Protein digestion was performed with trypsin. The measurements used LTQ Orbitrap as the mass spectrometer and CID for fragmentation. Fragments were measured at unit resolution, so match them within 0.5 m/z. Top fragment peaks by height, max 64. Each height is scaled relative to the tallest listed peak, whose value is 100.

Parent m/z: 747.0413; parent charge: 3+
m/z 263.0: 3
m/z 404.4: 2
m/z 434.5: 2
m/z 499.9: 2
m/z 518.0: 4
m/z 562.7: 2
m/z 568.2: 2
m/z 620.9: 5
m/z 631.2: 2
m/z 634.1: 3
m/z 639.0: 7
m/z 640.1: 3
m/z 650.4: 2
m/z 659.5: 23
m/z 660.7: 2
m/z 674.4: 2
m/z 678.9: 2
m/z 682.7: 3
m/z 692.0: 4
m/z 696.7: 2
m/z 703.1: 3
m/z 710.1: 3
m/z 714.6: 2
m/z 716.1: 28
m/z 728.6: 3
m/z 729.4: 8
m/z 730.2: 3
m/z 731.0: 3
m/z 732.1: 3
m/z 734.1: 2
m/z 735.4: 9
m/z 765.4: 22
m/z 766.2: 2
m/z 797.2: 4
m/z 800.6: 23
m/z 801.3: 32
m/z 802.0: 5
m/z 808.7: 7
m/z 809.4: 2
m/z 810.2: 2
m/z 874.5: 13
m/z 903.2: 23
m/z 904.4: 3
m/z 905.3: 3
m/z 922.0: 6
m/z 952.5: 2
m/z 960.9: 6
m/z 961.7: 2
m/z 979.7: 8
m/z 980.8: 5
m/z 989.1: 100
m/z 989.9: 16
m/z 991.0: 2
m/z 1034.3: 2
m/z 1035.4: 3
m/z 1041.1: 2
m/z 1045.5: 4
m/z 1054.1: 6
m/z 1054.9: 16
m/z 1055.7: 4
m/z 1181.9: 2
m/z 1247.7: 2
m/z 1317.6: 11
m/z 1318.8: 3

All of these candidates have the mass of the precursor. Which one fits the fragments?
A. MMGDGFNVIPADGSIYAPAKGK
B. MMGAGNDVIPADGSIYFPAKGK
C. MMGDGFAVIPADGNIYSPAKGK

Answer C: MMGDGFAVIPADGNIYSPAKGK. The counts of b and y ions that match are 10 for A, 8 for B and 18 for C.

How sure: near certain
Peak identities: 989.1 -> y(20)++ | 801.3 -> y(16)++ | 716.1 -> y(14)++ | 903.2 -> y(18)++ | 659.5 -> y(13)++ | 765.4 -> y(15)++ | 1054.9 -> y(21)++ | 874.5 -> y(17)++ | 1317.6 -> y(13) | 979.7 -> y(20)-H2O++ | 639.0 -> b(6) | 640.1 -> b(6) 13C | 263.0 -> b(2) | 710.1 -> b(7) | 1034.3 -> y(10)